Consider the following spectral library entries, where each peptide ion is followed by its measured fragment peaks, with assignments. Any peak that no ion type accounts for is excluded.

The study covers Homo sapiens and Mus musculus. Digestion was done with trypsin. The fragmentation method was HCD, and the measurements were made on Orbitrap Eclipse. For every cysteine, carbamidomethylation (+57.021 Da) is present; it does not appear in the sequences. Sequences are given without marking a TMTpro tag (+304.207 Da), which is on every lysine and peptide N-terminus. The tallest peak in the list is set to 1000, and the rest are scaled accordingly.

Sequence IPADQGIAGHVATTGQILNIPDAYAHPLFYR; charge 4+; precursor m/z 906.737
120.081; I=59 "F immonium"
136.075; I=160 "Y immonium"
175.119; I=99 "y(1)"
183.149; I=63 "internal IP-CO"
186.087; I=85 "internal QG"
200.139; I=52 "internal LN-CO"
209.103; I=44 "internal AH"
211.144; I=69 "internal IP"
213.087; I=177 "internal PD"
228.134; I=111 "internal LN"
235.119; I=47 "internal HP"
266.124; I=57 "internal AGH"
284.124; I=286 "internal PAD"
287.135; I=72 "internal TGQ"
305.215; I=175 "tag ion"
341.218; I=42 "internal ILN"
358.213; I=74 "internal PLF"
365.194; I=68 "internal AGHV"
390.304; I=238 "a(1)"
412.184; I=45 "internal PADQ"
418.299; I=942 "b(1)"
447.186; I=41 "internal PDAY"
485.251; I=48 "y(3)"
518.224; I=54 "internal PDAYA"
586.389; I=91 "b(3)"
632.852; I=442 "b(10)^2"
655.283; I=162 "internal PDAYAH"
675.334; I=57 "y(11)^2"
675.836; I=77 "y(11)^2 isotope"
678.362; I=89 "y(5)-NH3"
682.386; I=241 "b(11)^2"
695.388; I=625 "y(5)"
701.416; I=249 "b(4)"
717.905; I=251 "b(12)^2"
718.406; I=258 "b(12)^2 isotope"
759.423; I=118 "b(13)-H2O^2"
768.429; I=98 "b(13)^2"
768.930; I=130 "b(13)^2 isotope"
809.945; I=62 "b(14)-H2O^2"
829.472; I=71 "b(5)"
832.448; I=242 "y(6)"
838.458; I=68 "b(15)-H2O^2"
838.958; I=120 "b(15)-H2O^2 isotope"
847.463; I=105 "b(15)^2"
847.964; I=142 "b(15)^2 isotope"
886.495; I=247 "b(6)"
902.987; I=47 "b(16)-NH3^2"
903.484; I=155 "y(7)"
911.492; I=435 "b(16)^2"
968.036; I=112 "b(17)^2"
999.580; I=137 "b(7)"
1066.548; I=100 "y(8)"
1070.615; I=120 "b(8)"
1127.638; I=239 "b(9)"
1137.583; I=440 "y(9)"
1252.610; I=88 "y(10)"
1264.696; I=55 "b(10)"
1332.644; I=69 "y(11)-NH3"
1349.663; I=1000 "y(11)"
1576.791; I=92 "y(13)"
1577.792; I=99 "y(13) isotope"
Estimated probability: 0.99

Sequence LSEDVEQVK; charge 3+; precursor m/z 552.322
199.071; I=13 "internal SE-H2O"
201.123; I=18 "internal VE-CO"
217.082; I=16 "internal SE"
227.066; I=15 "internal ED-H2O"
229.118; I=21 "internal VE"
240.098; I=92 "internal EQ-H2O"
245.077; I=18 "internal ED"
258.108; I=17 "internal EQ"
305.214; I=202 "tag ion"
332.109; I=33 "internal SED"
390.303; I=52 "a(1)"
418.299; I=197 "b(1)"
434.293; I=16 "y(1)-NH3"
451.320; I=896 "y(1)"
487.320; I=45 "b(2)-H2O"
505.331; I=106 "b(2)"
550.388; I=297 "y(2)"
606.378; I=18 "a(3)"
616.362; I=20 "b(3)-H2O"
634.373; I=118 "b(3)"
660.436; I=17 "y(3)-H2O"
661.420; I=75 "y(3)-NH3"
678.447; I=58 "y(3)"
731.389; I=34 "b(4)-H2O"
749.399; I=1000 "b(4)"
789.479; I=12 "y(4)-H2O"
807.489; I=16 "y(4)"
820.473; I=44 "a(5)"
830.458; I=12 "b(5)-H2O"
848.467; I=185 "b(5)"
977.510; I=136 "b(6)"
1105.569; I=27 "b(7)"
Estimated probability: 0.99

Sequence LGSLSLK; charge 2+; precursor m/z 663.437
305.214; I=852 "tag ion"
390.303; I=437 "a(1)"
418.298; I=619 "b(1)"
451.320; I=1000 "y(1)"
475.320; I=214 "b(2)"
534.357; I=132 "a(3)"
544.340; I=84 "b(3)-H2O"
562.351; I=420 "b(3)"
564.404; I=331 "y(2)"
647.441; I=194 "a(4)"
651.436; I=270 "y(3)"
657.425; I=70 "b(4)-H2O"
675.435; I=327 "b(4)"
734.472; I=62 "a(5)"
744.456; I=123 "b(5)-H2O"
762.466; I=322 "b(5)"
764.518; I=127 "y(4)"
847.555; I=84 "a(6)"
851.550; I=122 "y(5)"
857.540; I=145 "b(6)-H2O"
875.544; I=118 "b(6)"
908.571; I=284 "y(6)"
Estimated probability: 0.98

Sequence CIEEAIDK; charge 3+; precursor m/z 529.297
157.133; I=91 "internal AI-CO"
173.092; I=25 "internal EA-CO"
183.076; I=12 "internal EA-H2O"
185.128; I=30 "internal AI"
201.087; I=24 "internal EA"
201.123; I=23 "internal ID-CO"
215.139; I=10 "internal IE-CO"
229.118; I=29 "internal ID"
231.097; I=11 "internal EE-CO"
241.082; I=127 "internal EE-H2O"
243.134; I=24 "internal IE"
259.092; I=101 "internal EE"
305.215; I=159 "tag ion"
372.177; I=11 "internal IEE"
437.250; I=110 "a(1)"
451.320; I=517 "y(1)"
465.245; I=976 "b(1)"
548.337; I=32 "y(2)-H2O"
550.335; I=159 "a(2)"
566.347; I=1000 "y(2)"
578.330; I=625 "b(2)"
679.378; I=80 "a(3)"
679.431; I=194 "y(3)"
707.372; I=706 "b(3)"
750.469; I=59 "y(4)"
808.420; I=122 "a(4)"
818.404; I=20 "b(4)-H2O"
836.414; I=709 "b(4)"
879.456; I=71 "a(5)"
879.512; I=20 "y(5)"
889.439; I=19 "b(5)-H2O"
907.451; I=308 "b(5)"
Estimated probability: 0.99